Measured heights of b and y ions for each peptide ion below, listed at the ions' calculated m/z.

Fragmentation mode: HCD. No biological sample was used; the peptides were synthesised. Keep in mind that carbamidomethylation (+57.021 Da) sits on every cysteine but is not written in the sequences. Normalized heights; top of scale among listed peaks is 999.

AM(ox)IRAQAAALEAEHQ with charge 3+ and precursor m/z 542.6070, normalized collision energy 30
147.076 <151> "y1"
219.080 <153> "b2"
242.611 <5> "y4(2+)"
244.636 <14> "b4(2+)"
280.155 <7> "b5(2+)"
284.135 <710> "y2"
307.132 <7> "y5(2+)"
332.164 <19> "b3"
344.184 <491> "b6(2+)"
363.674 <189> "y6(2+)"
379.703 <932> "b7(2+)"
399.193 <30> "y7(2+)"
413.178 <187> "y3"
415.221 <642> "b8(2+)"
434.712 <9> "y8(2+)"
450.740 <280> "b9(2+)"
484.215 <685> "y4"
488.265 <46> "b4"
507.282 <29> "b10(2+)"
559.302 <78> "b5"
571.803 <17> "b11(2+)"
613.258 <999> "y5"
647.829 <73> "y12(2+)"
687.361 <275> "b6"
704.371 <295> "y13(2+)"
726.342 <653> "y6"
740.372 <16> "b14(2+)"
758.398 <495> "b7"
777.888 <37> "y14(2+)"
797.379 <616> "y7"
829.435 <416> "b8"
868.416 <137> "y8"
900.472 <737> "b9"
939.453 <63> "y9"
1013.556 <54> "b10"
1342.678 <8> "b13"

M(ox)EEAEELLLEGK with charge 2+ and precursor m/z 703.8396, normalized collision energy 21
147.113 <62> "y1"
204.134 <607> "y2"
277.085 <819> "b2"
333.177 <656> "y3"
406.128 <722> "b3"
446.261 <675> "y4"
477.165 <375> "b4"
559.345 <371> "y5"
606.208 <223> "b5"
672.429 <116> "y6"
735.250 <204> "b6"
801.472 <430> "y7"
848.334 <334> "b7"
930.514 <653> "y8"
961.418 <452> "b8"
1001.551 <875> "y9"
1074.502 <257> "b9"
1130.594 <999> "y10"
1203.545 <324> "b10"
1259.637 <153> "y11"

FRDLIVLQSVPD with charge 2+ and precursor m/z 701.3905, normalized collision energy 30
134.045 <25> "y1"
231.098 <999> "y2"
330.166 <24> "y3"
429.266 <28> "b7(2+)"
536.811 <34> "b9(2+)"
645.372 <80> "b5"
744.440 <194> "b6"
857.524 <142> "b7"
985.583 <46> "b8"
1072.615 <96> "b9"
1171.683 <441> "b10"

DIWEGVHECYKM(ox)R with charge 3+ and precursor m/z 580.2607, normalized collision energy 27
175.119 <12> "y1"
229.118 <85> "b2"
322.154 <5> "y2"
415.198 <29> "b3"
451.697 <3> "y6(2+)"
520.226 <53> "y7(2+)"
544.240 <11> "b4"
569.760 <18> "y8(2+)"
598.271 <299> "y9(2+)"
662.792 <279> "y10(2+)"
755.832 <999> "y11(2+)"
773.343 <11> "y5"
902.386 <19> "y6"
1039.445 <19> "y7"

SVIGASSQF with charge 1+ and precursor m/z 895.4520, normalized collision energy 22
187.108 <22> "b2"
294.145 <159> "y2"
300.192 <47> "b3"
357.213 <90> "b4"
381.177 <113> "y3"
428.250 <465> "b5"
468.209 <338> "y4"
515.282 <509> "b6"
539.246 <160> "y5"
596.267 <754> "y6"
602.314 <276> "b7"
709.352 <999> "y7"
730.373 <804> "b8"
808.420 <10> "y8"